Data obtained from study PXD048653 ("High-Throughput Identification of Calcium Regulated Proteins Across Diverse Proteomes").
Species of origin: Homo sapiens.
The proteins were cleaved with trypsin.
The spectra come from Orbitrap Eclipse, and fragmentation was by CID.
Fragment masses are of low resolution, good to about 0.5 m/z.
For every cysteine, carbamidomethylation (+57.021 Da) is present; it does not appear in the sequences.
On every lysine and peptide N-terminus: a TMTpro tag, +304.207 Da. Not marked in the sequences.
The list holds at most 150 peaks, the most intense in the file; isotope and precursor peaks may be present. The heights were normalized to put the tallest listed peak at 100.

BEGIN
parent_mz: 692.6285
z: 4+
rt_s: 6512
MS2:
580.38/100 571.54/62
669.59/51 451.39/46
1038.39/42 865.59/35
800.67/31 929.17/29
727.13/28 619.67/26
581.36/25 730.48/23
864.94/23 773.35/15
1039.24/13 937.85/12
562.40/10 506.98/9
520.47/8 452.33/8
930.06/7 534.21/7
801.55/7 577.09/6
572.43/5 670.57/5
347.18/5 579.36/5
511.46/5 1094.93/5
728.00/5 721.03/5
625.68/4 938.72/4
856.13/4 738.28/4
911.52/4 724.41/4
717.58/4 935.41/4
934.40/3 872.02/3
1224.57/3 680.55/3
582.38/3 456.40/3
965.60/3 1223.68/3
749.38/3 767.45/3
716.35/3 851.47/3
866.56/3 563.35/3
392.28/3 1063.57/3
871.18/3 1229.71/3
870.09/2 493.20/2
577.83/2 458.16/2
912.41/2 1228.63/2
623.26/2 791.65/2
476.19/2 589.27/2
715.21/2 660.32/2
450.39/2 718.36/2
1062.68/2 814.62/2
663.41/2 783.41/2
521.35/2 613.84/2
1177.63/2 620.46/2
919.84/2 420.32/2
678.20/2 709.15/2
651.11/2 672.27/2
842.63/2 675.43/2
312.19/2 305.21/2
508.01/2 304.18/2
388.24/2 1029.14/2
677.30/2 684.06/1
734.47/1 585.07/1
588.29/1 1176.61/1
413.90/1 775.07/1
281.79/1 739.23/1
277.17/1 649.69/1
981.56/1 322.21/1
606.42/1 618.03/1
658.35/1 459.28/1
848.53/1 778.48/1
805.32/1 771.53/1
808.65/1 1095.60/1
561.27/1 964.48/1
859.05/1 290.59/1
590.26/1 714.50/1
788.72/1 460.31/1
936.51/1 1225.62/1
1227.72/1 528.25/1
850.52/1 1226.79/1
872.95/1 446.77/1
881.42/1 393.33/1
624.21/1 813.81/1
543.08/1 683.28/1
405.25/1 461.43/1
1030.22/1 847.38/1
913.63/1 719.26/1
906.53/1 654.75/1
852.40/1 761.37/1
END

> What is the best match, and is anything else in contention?
  STSKEPVDFEQW(+31.99)IEK [90%]

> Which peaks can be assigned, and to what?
{"392.28": "b1", "451.39": "y1", "452.33": "y1 iso1", "493.20": "b2", "506.98": "b4^2+", "520.47": "y5^2+", "562.40": "y2-H2O or b3-H2O", "571.54": "b5^2+", "580.38": "y2 or b3", "669.59": "b7^2+", "727.13": "b8^2+", "730.48": "y12^3+", "800.67": "b9^2+", "864.94": "b10^2+", "911.52": "y4", "912.41": "y4 iso1", "929.17": "b11^2+", "1038.39": "b12^2+"}

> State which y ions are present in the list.
y1, y4, y5 and y12.